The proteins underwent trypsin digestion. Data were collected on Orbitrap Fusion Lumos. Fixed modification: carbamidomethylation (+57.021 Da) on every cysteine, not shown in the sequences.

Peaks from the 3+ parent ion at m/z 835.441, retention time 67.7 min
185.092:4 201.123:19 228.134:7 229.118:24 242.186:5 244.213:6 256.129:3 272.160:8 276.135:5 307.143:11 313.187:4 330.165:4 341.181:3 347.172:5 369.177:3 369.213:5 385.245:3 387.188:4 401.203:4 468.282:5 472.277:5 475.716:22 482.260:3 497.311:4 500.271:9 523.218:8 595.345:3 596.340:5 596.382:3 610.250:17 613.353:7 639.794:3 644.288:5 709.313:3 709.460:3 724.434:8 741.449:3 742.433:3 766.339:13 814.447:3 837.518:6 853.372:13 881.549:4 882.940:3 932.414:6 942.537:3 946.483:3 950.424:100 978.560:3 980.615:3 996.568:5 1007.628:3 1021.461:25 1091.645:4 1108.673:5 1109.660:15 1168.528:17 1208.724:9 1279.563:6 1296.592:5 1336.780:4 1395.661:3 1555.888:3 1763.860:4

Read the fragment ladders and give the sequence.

The precursor at m/z 835.441 with charge 3+ has a neutral mass of 2503.301 Da.

y series, reading in from the C-terminus, initial value water plus a proton (19.018):
y2 307.143: +288.125 = possibly C(+57.02) + K (order not shown)
y4 523.218: +216.075 = possibly D + T, or E + S (order not shown)
y5 610.250: +87.032 = S
y6 709.313: +99.063 = V
y7 766.339: +57.026 = G
y8 853.372: +87.033 = S
y9 950.424: +97.052 = P
y10 1021.461: +71.037 = A
y11 1168.528: +147.067 = F
y12 1296.592: +128.064 = Q
y13 1395.661: +99.069 = V
y(n) 1763.860: +368.199 = a gap, left open
The gap from the last y ion to the whole peptide (MH+) is 740.45, which corresponds to a gap, left open

b ladder as read from the N-terminus, with a proton (1.007) as the base:
b2 229.118: +228.111 = possibly D + L/I, or E + V, or M + P (order not shown)
b3 330.165: +101.047 = T
b4 387.188: +57.023 = G
b5 500.271: +113.083 = L/I
b6 613.353: +113.082 = L/I
b7 741.449: +128.096 = K
b(n) 996.568: +255.119 = a gap, left open
b(n) 1109.660: +113.092 = L/I
b(n) 1208.724: +99.064 = V
b(n) 1336.780: +128.056 = Q

Sequence with mass gaps: [228.111 Da]TGLLK[255.119 Da]LVQFAPSGVS[216.075 Da][288.125 Da]. L stands for leucine or isoleucine, which have the same mass.

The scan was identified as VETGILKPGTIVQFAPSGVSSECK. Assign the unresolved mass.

VE weighs 228.111, for the gap of 228.111.
PGT weighs 255.122, for the gap of 255.119.
SE weighs 216.075, for the gap of 216.075.
C(+57.02)K weighs 288.126, for the gap of 288.125.
Peptide mass: 2503.299 Da (calculated).

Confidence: 0.99
Peak labels: 307.143: y2; 523.218: y4; 610.250: y5; 709.313: y6; 766.339: y7; 853.372: y8; 950.424: y9; 475.716: y9^2; 1021.461: y10; 1168.528: y11; 1296.592: y12; 1395.661: y13; 1763.860: y17; 946.483: y18^2; 229.118: b2; 330.165: b3; 387.188: b4; 500.271: b5; 613.353: b6; 741.449: b7; 996.568: b10; 1109.660: b11; 1208.724: b12; 1336.780: b13; 742.433: b14^2; 932.414: y9-H2O; 1279.563: y12-NH3; 639.794: y12-H2O^2; 369.177: b4-H2O; 482.260: b5-H2O; 595.345: b6-H2O; 978.560: b10-H2O; 1091.645: b11-H2O; 201.123: a2; 472.277: a5; 185.092: int PS; 228.134: int VQ; 242.186: int LK; 256.129: int PGT; 272.160: int TGI; 276.135: int QF; 341.181: int PSGV; 347.172: int QFA; 369.213: int PGTI; 385.245: int TGIL; 401.203: int ETGI; 468.282: int PGTIV; 596.340: int PGTIVQ